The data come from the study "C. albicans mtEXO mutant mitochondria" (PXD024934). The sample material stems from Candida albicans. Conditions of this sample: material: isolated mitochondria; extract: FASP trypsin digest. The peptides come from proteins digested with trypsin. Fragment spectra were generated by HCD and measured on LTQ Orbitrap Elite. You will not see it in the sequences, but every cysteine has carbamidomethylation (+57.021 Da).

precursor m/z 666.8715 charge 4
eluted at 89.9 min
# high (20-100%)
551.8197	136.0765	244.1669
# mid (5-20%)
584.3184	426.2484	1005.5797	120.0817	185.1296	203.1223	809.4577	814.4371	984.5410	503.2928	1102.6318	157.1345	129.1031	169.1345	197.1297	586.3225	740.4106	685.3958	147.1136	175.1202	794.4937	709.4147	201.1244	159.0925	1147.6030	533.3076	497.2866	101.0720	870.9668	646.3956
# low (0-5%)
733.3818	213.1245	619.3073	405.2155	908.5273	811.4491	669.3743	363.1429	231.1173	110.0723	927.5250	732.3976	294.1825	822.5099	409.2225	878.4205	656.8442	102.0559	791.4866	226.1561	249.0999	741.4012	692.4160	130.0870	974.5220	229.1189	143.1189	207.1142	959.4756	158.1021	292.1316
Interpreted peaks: 584.3184 y6; 426.2484 y4; 120.0817 immonium F; 740.4106 y8; 175.1202 y1; 497.2866 y5; 101.0720 immonium Q; 870.9668 b16(2+); 733.3818 b6; 811.4491 y9; 363.1429 b3; 110.0723 immonium H; 409.2225 y4-17; 102.0559 immonium E; 249.0999 b2; 959.4756 b8
Candidate peptides:
* [-17.0265]-QHNLTRPEGPKPVVGFIAGVSAPPGR [high, 90%]
Modified residues: cyclisation to pyroglutamate on the N-terminus | Formula: C120H190N36O33 | Error: +10.2 ppm | Matched intensity: 20% | Bond coverage: 11 of 25 | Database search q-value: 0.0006 | Species: Candida albicans | Precursor neutral mass: 2663.457 Da
Looks chimeric with: IAYGIEVGDGIPK, charge 2, m/z 666.37; its peaks: 147.1136 y1; 185.1296 b2; 244.1669 y2; 405.2155 b4; 586.3225 y6; 685.3958 y7; 814.4371 y8; 927.5250 y9; 984.5410 y10; 1147.6030 y11